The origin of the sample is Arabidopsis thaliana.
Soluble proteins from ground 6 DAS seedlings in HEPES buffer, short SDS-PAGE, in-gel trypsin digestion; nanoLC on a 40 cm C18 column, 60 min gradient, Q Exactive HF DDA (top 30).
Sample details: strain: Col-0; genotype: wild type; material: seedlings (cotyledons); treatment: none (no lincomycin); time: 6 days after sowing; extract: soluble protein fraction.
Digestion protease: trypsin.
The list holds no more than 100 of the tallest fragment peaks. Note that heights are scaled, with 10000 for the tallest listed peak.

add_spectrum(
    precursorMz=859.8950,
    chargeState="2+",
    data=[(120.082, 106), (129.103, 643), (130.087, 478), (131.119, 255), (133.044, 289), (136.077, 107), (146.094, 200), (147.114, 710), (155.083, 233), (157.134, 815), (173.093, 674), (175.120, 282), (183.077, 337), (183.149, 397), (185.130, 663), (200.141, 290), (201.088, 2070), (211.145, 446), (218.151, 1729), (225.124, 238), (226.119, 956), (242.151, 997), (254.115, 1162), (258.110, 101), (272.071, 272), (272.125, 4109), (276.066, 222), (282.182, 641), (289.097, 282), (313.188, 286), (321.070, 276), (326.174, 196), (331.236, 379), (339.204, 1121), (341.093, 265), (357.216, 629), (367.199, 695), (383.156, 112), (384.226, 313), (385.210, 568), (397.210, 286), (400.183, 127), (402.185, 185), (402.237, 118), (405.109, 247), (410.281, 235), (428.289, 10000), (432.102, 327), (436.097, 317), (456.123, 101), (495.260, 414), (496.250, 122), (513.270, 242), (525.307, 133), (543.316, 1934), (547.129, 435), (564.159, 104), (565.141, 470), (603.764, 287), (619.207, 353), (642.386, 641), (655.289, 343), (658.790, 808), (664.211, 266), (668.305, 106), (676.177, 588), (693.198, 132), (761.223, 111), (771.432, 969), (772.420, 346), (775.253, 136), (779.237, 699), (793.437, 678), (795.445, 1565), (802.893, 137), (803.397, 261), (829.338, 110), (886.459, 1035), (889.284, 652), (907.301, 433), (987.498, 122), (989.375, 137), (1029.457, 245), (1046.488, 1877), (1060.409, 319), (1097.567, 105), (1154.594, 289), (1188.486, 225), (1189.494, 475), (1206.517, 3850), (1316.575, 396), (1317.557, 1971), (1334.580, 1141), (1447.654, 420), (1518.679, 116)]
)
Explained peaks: 147.114 [y1], 218.151 [y2], 331.236 [y3], 428.289 [y4], 543.316 [y5], 642.386 [y6], 771.432 [y7], 886.459 [y8], 1046.488 [y9], 1206.517 [y10], 603.764 [y10++], 1334.580 [y11], 1447.654 [y12], 201.088 [b2], 272.125 [b3], 385.210 [b4], 513.270 [b5], 129.103 [y1-H2O], 130.087 [y1-NH3], 200.141 [y2-H2O], 410.281 [y4-H2O], 525.307 [y5-H2O], 1029.457 [y9-NH3], 1189.494 [y10-NH3], 1316.575 [y11-H2O], 1317.557 [y11-NH3], 658.790 [y11-H2O++], 183.077 [b2-H2O], 254.115 [b3-H2O], 367.199 [b4-H2O], 495.260 [b5-H2O], 655.289 [b6-H2O], 173.093 [a2], 357.216 [a4], 157.134 [int(AL-CO)], 183.149 [int(PL-CO)], 185.130 [int(AL)], 211.145 [int(PL)], 242.151 [int(LQ)], 276.066 [int(C(cam)D)], 282.182 [int(PLA)], 289.097 [int(QC(cam))], 313.188 [int(ALQ)], 321.070 [int(C(cam)C(cam))], 326.174 [int(DPL)], 384.226 [int(AALQ)], 397.210 [int(DPLA)], 402.185 [int(LQC(cam))], 405.109 [int(C(cam)DE)], 436.097 [int(C(cam)C(cam)D)], 564.159 [int(QC(cam)C(cam)D)], 565.141 [int(C(cam)C(cam)DE)], 133.044 [C(cam) immonium]
Matches:
  EAALQC(cam)C(cam)DEVDPLAK | near certain, 99%
Matched intensity: 79%
Bonds covered: 13 of 14
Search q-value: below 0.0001